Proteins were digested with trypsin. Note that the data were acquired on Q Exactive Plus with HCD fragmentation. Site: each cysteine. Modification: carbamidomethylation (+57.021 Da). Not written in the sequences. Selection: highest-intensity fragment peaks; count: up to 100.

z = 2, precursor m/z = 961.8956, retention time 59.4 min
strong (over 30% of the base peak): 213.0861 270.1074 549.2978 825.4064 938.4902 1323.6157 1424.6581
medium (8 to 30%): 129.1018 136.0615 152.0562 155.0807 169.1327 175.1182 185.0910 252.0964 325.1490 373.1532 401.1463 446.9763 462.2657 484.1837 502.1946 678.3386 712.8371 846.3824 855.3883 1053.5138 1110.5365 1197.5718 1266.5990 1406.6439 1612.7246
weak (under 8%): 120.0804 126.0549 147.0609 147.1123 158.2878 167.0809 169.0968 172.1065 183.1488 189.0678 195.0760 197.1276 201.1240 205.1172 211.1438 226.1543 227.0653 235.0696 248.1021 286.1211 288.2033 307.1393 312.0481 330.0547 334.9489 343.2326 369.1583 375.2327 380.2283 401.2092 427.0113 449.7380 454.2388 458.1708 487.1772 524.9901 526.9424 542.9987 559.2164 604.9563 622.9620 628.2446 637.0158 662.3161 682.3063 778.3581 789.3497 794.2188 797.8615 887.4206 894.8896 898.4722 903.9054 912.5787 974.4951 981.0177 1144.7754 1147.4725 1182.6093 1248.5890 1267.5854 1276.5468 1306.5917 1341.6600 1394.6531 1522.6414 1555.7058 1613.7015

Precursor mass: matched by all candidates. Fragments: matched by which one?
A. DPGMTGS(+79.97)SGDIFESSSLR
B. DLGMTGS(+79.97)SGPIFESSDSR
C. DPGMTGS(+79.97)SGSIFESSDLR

Option A: DPGMTGS(+79.97)SGDIFESSSLR. In terms of matched b and y ions, the counts are 17 for A, 1 for B and 11 for C.

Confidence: very strong
Fragment assignments: 175.1182 = y1, 288.2033 = y2, 375.2327 = y3, 462.2657 = y4, 549.2978 = y5, 678.3386 = y6, 825.4064 = y7, 938.4902 = y8, 1053.5138 = y9, 1110.5365 = y10, 1197.5718 = y11, 1522.6414 = y14, 213.0861 = b2, 270.1074 = b3, 401.1463 = b4, 502.1946 = b5, 559.2164 = b6, 1266.5990 = y12-H3PO4, 1323.6157 = y13-H3PO4, 662.3161 = y13-H3PO4++, 1424.6581 = y14-H3PO4, 712.8371 = y14-H3PO4++, 1555.7058 = y15-H3PO4, 778.3581 = y15-H3PO4++, 1612.7246 = y16-H3PO4, 855.3883 = y17-H3PO4++, 195.0760 = b2-H2O, 252.0964 = b3-H2O, 484.1837 = b5-H2O, 1147.4725 = b12-H3PO4, 185.0910 = a2, 373.1532 = a4, 155.0807 = internal PG, 189.0678 = internal GM, 201.1240 = internal SL, 286.1211 = internal PGM, 120.0804 = Imm-F